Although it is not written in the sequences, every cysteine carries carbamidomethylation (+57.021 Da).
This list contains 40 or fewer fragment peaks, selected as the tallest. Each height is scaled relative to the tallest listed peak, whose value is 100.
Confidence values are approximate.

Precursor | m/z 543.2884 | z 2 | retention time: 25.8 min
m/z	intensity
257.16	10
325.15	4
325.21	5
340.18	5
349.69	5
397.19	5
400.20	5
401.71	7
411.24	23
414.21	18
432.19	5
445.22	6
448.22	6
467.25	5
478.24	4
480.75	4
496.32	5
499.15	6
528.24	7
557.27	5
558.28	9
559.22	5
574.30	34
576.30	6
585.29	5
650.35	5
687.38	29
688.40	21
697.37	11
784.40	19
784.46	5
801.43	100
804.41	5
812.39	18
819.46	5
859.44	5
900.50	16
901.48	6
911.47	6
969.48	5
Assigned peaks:
411.24 y3
574.30 y4
687.38 y5
801.43 y6
900.50 y7
812.39 b8
911.47 b9
257.16 y2-NH3
557.27 y4-NH3
784.40 y6-NH3
414.21 int LYH
Assignment: GGAVNLYHVR
Conf.: 0.99
Mods: none | Molecular formula: C48H76N16O13 | Calculated mass: 1084.5778 Da | Precursor error: -14.3 ppm | Matched intensity: 61% | Backbone bonds with an ion: 7 of 9 | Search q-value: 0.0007

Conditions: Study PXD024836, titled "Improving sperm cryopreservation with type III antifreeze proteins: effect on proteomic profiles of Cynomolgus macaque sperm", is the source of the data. Sample conditions: organism: Macaca fascicularis; material: sperm. The protease here was trypsin. Spectrometer: timsTOF Pro.